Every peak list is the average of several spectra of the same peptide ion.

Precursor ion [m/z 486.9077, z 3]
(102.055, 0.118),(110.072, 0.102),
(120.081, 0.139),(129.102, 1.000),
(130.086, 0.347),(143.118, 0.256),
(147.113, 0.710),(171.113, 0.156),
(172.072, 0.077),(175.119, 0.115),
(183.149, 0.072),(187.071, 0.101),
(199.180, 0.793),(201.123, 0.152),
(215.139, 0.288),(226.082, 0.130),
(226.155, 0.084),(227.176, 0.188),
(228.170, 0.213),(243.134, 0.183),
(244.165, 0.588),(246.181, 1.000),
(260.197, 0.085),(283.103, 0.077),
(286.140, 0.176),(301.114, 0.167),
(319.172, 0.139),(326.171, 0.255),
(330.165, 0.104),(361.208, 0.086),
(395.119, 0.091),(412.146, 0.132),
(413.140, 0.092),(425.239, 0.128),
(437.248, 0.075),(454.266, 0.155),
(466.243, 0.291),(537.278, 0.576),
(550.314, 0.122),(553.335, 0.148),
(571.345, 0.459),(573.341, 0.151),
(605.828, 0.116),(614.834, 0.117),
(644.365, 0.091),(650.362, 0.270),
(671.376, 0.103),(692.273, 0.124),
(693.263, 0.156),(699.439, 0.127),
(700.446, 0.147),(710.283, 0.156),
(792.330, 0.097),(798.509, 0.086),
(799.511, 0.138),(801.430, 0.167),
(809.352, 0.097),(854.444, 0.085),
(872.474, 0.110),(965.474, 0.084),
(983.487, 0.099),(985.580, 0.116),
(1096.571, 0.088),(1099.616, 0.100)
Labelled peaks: 175.119 y(1) +R, 319.172 y(3) +GS, 466.243 y(4) +F, 537.278 y(5) +A, 650.362 y(6) +L, 710.283 b(6), 809.352 b(7) +V, 692.273 b(6)-H2O, 693.263 b(6)-NH3, 792.330 b(7)-NH3, 110.072 imm. H, 120.081 imm. F
Candidates, best first:
1) QHNDTNVLAFGSR [high, 99%]
Formula: C61H95N21O21; Cleavages seen: 6 of 12; From protein: Ribose-5-phosphate isomerase B (rpiB, P37351); Position in protein: 98-110; Order not shown by the fragments: Q1-N6, G11-S12

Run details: Organism(s): Escherichia coli. The peptide ions were fragmented by HCD.